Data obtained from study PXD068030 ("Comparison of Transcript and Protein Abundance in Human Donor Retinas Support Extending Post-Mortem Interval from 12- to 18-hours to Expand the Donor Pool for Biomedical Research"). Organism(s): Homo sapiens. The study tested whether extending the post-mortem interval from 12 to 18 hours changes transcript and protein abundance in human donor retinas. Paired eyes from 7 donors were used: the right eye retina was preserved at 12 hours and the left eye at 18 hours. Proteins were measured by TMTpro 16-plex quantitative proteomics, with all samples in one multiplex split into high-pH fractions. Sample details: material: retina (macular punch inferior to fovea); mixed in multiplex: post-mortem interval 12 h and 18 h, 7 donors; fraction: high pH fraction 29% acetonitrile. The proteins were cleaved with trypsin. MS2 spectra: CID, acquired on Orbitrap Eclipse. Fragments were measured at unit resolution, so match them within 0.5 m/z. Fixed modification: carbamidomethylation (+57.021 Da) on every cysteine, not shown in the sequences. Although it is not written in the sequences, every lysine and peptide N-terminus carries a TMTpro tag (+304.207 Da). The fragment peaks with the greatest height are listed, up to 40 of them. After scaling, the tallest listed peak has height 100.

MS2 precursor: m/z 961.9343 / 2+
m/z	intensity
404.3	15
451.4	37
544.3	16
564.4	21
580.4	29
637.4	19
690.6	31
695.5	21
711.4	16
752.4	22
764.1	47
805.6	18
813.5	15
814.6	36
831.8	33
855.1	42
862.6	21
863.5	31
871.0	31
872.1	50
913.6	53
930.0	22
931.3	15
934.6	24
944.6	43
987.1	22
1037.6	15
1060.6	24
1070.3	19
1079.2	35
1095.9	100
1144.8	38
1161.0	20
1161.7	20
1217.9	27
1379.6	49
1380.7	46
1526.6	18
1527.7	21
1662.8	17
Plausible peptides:
1) VFFDSCDGFFTNY, probable, 85%
PTMs: only the fixed ones
Precursor mass error: +1.2 ppm
Share of listed intensity explained: 20%
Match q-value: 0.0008
Taxon: Homo sapiens
Peak labels: 544.3 y4+; 863.5 y7+; 404.3 b1+; 813.5 b4+; 1060.6 b6+; 1379.6 b9+; 1526.6 b10+; 1380.7 b9+ 13C; 1527.7 b10+ 13C